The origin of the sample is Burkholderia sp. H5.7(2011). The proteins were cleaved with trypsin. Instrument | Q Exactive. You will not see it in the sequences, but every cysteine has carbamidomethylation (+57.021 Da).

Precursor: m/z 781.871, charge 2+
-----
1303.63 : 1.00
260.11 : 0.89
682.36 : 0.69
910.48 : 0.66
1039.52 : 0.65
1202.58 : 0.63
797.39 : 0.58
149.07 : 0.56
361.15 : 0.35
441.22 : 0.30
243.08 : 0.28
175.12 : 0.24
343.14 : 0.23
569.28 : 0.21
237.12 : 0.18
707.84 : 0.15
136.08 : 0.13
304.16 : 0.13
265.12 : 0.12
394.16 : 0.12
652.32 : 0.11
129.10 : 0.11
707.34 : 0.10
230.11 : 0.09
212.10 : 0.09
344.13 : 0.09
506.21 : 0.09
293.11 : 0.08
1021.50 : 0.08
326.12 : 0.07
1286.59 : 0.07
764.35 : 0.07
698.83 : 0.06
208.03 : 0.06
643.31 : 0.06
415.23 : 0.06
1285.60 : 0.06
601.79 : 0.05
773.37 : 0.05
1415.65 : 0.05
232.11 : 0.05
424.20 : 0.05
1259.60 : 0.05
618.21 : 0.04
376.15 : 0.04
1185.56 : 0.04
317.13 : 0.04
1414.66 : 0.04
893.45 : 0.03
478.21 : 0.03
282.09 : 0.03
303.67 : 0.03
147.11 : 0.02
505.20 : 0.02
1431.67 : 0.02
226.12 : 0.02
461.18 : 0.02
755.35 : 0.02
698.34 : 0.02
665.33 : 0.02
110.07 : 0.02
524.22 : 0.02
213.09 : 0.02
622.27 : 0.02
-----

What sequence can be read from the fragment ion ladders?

For precursor m/z 781.871 and charge 2+: neutral mass 1561.727 Da.

With water plus a proton (19.018) as the starting point, the y ladder from the C-terminus reads:
y1 175.12: +156.10 = R
y2 304.16: +129.04 = E
y3 441.22: +137.06 = H
y4 569.28: +128.06 = Q
y5 682.36: +113.08 = L/I
y6 797.39: +115.03 = D
y7 910.48: +113.09 = L/I
y8 1039.52: +129.04 = E
y9 1202.58: +163.06 = Y
y10 1303.63: +101.05 = T
From the final y ion to the whole peptide (MH+): 259.10 = tentatively C(+57.02) + V, or M + Q, order unknown

Stepping through the b ions from the N-terminus, beginning from a proton (1.007):
b2 260.11: +259.10 = tentatively C(+57.02) + V, or M + Q, order unknown
b3 361.15: +101.04 = T
b4 524.22: +163.07 = Y

The steps fix [259.10]TYELDLQHER, where a mass stands for residues that they leave open. L stands for leucine or isoleucine, which have the same mass.

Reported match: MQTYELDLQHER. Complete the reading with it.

MQ accounts for the 259.10 gap (calc. 259.099).
The peptide's calculated mass is 1561.719 Da.

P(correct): 99%
Matched peaks: 110.07 immonium H, 136.08 immonium Y, 175.12 y(1), 212.10 int. QT-H2O, 230.11 int. QT, 232.11 a(2), 237.12 int. TY-CO, 243.08 b(2)-NH3, 260.11 b(2), 265.12 int. TY, 293.11 int. YE, 304.16 y(2), 343.14 b(3)-H2O, 344.13 b(3)-NH3, 361.15 b(3), 376.15 int. TYE-H2O, 394.16 int. TYE, 424.20 y(3)-NH3, 441.22 y(3), 506.21 b(4)-H2O, 524.22 b(4), 569.28 y(4), 601.79 y(9)^2+, 643.31 y(10)-H2O^2+, 652.32 y(10)^2+, 665.33 y(5)-NH3, 682.36 y(5), 707.34 y(11)-H2O^2+, 707.84 y(11)-NH3^2+, 797.39 y(6), 893.45 y(7)-NH3, 910.48 y(7), 1021.50 y(8)-H2O, 1039.52 y(8), 1185.56 y(9)-NH3, 1202.58 y(9), 1286.59 y(10)-NH3, 1303.63 y(10), 1414.66 y(11)-NH3